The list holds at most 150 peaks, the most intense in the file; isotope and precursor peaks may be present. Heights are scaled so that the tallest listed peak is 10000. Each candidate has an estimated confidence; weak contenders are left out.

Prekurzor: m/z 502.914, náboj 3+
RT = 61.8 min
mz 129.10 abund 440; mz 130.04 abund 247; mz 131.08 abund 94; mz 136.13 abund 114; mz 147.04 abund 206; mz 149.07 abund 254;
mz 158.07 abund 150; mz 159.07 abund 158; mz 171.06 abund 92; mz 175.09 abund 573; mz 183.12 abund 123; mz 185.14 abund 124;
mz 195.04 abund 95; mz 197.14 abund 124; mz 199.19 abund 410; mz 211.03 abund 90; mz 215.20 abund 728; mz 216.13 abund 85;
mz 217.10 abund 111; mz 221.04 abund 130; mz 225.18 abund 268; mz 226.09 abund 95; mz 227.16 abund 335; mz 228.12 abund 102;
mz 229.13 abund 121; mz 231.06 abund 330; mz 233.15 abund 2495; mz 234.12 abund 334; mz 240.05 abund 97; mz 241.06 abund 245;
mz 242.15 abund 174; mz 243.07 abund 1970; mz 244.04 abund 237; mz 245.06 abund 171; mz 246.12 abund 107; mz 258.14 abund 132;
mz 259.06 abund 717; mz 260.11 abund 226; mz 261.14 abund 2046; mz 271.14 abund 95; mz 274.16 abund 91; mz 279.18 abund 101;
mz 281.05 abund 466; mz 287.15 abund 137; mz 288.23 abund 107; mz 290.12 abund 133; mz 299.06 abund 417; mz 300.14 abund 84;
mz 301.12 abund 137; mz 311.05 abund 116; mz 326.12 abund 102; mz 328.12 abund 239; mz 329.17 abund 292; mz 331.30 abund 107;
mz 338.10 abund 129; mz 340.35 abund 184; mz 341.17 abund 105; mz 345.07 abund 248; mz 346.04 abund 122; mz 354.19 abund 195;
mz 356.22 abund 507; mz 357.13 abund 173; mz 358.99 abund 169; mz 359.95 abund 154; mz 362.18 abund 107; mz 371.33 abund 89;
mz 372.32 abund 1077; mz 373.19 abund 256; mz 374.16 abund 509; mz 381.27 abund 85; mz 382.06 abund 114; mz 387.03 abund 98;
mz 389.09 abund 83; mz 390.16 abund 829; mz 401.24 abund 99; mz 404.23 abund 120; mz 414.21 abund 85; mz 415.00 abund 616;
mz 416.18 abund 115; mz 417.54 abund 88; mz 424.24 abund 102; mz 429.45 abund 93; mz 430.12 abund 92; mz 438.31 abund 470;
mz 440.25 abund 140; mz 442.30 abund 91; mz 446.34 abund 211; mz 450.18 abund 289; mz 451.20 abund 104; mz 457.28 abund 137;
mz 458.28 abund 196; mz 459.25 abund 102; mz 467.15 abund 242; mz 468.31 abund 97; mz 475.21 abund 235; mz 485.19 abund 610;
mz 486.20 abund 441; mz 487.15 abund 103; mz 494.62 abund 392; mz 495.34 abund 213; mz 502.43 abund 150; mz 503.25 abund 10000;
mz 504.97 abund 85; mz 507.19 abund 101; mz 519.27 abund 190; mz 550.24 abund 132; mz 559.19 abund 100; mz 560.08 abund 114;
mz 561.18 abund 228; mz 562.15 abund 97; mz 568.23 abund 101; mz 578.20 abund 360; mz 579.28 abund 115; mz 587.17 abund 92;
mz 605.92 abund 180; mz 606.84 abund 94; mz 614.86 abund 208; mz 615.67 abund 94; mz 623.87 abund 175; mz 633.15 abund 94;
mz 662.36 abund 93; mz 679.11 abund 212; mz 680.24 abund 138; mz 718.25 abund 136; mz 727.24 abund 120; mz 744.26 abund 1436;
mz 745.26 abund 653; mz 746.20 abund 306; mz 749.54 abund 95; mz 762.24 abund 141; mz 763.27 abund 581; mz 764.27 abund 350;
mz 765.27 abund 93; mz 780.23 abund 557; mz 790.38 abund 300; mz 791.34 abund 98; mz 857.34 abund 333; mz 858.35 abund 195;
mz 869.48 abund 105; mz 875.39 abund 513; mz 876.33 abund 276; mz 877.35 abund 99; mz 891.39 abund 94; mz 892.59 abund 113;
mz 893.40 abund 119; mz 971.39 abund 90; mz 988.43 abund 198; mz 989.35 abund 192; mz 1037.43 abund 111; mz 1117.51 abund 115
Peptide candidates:
1. FLEELLT[Dehydrated]TQC[Carbamidomethyl]DR 75%
2. FLEELLTT[Dehydrated]QC[Carbamidomethyl]DR 5%
The fragments leave the site open.
Marked peaks under the best match: 175.09 y1 | 233.15 a2 | 243.07 b2-H2O | 261.14 b2 | 290.12 y2 | 362.18 a3 | 390.16 b3 | 415.00 b7^2 | 438.31 y7^2 | 450.18 y3 | 451.20 y3 M+1 | 494.62 y8^2 | 519.27 b4 | 561.18 y4-NH3 | 562.15 y4-NH3 M+1 | 578.20 y4 | 579.28 y4 M+1 | 679.11 y5 | 762.24 y6 | 857.34 y7-H2O | 858.35 y7-H2O M+1 | 875.39 y7 | 876.33 y7 M+1 | 988.43 y8 | 1117.51 y9

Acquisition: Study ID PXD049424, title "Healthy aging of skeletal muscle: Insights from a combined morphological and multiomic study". The sample is from Homo sapiens. Sample details: material: skeletal muscle biopsy; clinical group: healthy (no neuromuscular disorder); extract: whole tissue protein lysate, tryptic digest. The proteins underwent trypsin digestion. Precursors were fragmented using HCD; instrument: Orbitrap Fusion Lumos. Expect fragment mass errors of up to 0.5 m/z.